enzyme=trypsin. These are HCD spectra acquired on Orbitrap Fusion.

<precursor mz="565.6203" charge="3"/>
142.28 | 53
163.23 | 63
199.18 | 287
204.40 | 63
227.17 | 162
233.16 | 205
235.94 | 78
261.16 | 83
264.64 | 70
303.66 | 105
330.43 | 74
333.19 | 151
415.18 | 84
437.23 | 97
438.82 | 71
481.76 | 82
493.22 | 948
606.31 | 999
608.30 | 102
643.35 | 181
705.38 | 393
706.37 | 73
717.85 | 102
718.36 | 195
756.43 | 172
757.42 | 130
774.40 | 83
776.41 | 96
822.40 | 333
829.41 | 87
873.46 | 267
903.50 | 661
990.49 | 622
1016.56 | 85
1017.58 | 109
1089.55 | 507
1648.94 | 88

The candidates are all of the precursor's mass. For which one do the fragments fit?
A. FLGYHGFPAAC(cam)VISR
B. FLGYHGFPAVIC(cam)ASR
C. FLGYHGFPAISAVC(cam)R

Final answer: B, FLGYHGFPAVIC(cam)ASR. Matches (b and y ions) = 9 for A, 14 for B and 9 for C.

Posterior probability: 99%
Ion assignments: 333.19: y3 | 493.22: y4 | 606.31: y5 | 303.66: y5²⁺ | 705.38: y6 | 776.41: y7 | 873.46: y8 | 437.23: y8²⁺ | 717.85: y13²⁺ | 774.40: y14²⁺ | 261.16: b2 | 822.40: b7 | 990.49: b9 | 1089.55: b10 | 233.16: a2 | 415.18: internal-GYHG